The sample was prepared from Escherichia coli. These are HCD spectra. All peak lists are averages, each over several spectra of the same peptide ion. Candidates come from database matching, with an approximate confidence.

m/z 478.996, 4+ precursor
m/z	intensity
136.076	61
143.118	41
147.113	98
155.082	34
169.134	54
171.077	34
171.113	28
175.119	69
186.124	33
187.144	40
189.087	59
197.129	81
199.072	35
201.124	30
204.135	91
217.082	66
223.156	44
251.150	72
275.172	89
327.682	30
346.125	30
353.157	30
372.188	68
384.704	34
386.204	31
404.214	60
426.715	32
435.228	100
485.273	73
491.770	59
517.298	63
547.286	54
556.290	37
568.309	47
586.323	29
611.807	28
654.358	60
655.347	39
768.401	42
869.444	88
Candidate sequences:
1) KQDLTSEEITNHIEAGK (prob. 0.99)
Molecular formula: C80H133N23O31
Calculated mass: 1911.9538 Da
Intensity explained: 79%
Bonds covered: 13 of 16
From protein: Recombination-associated protein RdgC (rdgC, P36767)
Protein positions: 211-227
Marked peaks:
147.113: y1
171.077: int. TS-H2O
186.124: y2-H2O
189.087: int. TS
199.072: int. SE-H2O
204.135: y2
217.082: int. SE
223.156: int. HI-CO
251.150: int. HI
275.172: y3
327.682: y6²⁺
346.125: int. SEE
353.157: int. TNH
372.188: b3
384.704: y7²⁺
386.204: y4-H2O
404.214: y4
426.715: y8-NH3²⁺
435.228: y8²⁺
485.273: b4
491.770: y9²⁺
517.298: y5
547.286: y10-H2O²⁺
556.290: y10²⁺
568.309: b5-H2O
586.323: b5
611.807: y11-H2O²⁺
654.358: y6
655.347: b6-H2O
768.401: y7
869.444: y8